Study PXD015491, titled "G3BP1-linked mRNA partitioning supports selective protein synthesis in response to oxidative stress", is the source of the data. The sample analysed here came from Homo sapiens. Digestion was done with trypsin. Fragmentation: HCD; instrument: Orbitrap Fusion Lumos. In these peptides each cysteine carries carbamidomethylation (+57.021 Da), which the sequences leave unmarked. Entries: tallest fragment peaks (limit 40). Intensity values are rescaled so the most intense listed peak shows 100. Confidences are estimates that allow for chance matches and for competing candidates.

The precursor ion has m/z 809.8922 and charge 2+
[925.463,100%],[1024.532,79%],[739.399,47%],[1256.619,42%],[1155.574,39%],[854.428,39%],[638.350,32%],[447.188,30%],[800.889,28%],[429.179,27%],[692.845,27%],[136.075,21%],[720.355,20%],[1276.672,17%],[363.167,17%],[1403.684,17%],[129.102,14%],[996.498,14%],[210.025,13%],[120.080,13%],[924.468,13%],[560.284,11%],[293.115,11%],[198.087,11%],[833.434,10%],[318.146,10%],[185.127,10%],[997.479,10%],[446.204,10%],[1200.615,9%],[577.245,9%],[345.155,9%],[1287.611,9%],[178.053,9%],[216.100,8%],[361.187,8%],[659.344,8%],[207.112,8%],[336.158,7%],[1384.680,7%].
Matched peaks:
- 120.080: Imm-F
- 185.127: y1
- 198.087: b2-H2O
- 216.100: b2
- 318.146: internal SFT-H2O
- 336.158: internal SFT
- 345.155: b3-H2O
- 363.167: b3
- 446.204: b4-H2O
- 447.188: b4-NH3
- 577.245: b5-H2O
- 638.350: y5
- 739.399: y6
- 800.889: precursor-H2O^2
- 854.428: y7
- 925.463: y8
- 1024.532: y9
- 1155.574: y10
- 1256.619: y11
- 1403.684: y12
Possible peptides:
* QSFTMVADTPENLR(+10.01) (99%)
Calculated monoisotopic mass: 1617.7696 Da; Share of listed intensity explained: 67%; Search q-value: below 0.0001; Protein: LIM and SH3 domain protein 1 (LASP1, Q14847); Protein positions: 60-73; Taxon: Homo sapiens; Precursor neutral mass: 1617.770 Da